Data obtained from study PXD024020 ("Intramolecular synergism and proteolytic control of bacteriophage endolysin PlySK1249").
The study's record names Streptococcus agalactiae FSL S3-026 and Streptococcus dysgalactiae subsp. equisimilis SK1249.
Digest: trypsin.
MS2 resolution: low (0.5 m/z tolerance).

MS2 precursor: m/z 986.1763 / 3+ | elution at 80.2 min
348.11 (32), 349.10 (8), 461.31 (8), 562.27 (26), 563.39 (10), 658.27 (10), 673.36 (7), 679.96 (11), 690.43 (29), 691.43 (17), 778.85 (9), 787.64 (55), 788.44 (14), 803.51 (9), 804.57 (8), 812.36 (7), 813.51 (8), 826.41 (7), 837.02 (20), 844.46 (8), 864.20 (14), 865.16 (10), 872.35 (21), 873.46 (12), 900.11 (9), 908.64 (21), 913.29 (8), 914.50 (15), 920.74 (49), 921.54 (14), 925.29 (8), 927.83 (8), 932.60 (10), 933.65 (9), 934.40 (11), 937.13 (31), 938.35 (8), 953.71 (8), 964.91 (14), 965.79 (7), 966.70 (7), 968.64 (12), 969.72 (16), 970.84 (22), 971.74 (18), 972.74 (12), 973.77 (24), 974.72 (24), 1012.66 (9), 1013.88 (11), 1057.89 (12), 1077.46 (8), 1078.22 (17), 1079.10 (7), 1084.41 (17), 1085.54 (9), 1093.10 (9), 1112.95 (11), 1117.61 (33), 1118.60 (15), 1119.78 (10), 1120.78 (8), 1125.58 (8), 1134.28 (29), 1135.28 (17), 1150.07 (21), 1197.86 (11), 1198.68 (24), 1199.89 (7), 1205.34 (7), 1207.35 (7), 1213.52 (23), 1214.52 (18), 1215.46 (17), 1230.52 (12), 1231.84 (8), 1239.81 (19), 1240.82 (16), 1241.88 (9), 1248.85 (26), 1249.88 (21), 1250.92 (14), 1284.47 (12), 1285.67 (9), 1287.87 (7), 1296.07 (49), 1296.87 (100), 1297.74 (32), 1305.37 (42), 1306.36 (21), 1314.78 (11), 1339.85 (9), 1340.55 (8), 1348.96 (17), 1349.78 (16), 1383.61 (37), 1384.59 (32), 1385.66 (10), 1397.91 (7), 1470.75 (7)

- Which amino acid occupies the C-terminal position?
  The residue is lysine (K).

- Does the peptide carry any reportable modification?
  No, none.

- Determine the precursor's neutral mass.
  2955.507 Da, from (m/z − 1.00728) × 3.

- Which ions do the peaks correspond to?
  y3 +SNK	348.11
y4 +L	461.31
y5 +T	562.27
y6 +Q	690.43
y7 +I	803.51
y8 +E	932.60
y10 +GQ	1117.61
y11 +L	1230.52
y12++ +Q	679.96
y14++ +SQ	787.64
y15++ +V	837.02
y16++ +A	872.35
y17++ +E	937.13
y20++ +AQL	1093.10
y21++ +N	1150.07
b6	658.27
b10	1084.41
b11 +E	1213.52
b12 +A	1284.47
b13 +V	1383.61
b14 +S	1470.75
b17++ +QQL	920.74
b20++ +GQE	1077.46
b21++ +I	1134.28
b23++ +QT	1248.85
b24++ +L	1305.37
y6-NH3	673.36
b8-NH3	826.41
b24-H2O++	1296.07
y5 isotope	563.39
y6 isotope	691.43
b10 isotope	1085.54
y10 isotope	1118.60
b11 isotope	1214.52
b12 isotope	1285.67
b13 isotope	1384.59

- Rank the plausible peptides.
  SELEAQNAQLEAVSQQLGQEIQTLSNK
Chance of being right: 0.90

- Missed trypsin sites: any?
  Count: 0.

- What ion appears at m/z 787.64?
  Peak m/z 787.64 -> y14++: the last 14 residues (SQQLGQEIQTLSNK), charge 2+.

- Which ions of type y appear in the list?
  y3, y4, y5, y6, y7, y8, y10, y11, y12, y14, y15, y16, y17, y20 and y21.

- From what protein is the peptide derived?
  CHAP domain-containing protein (AX245_06090, A0A0E1EET6, Streptococcus agalactiae), residues 68 to 94; number of other genes with the same peptide: 5.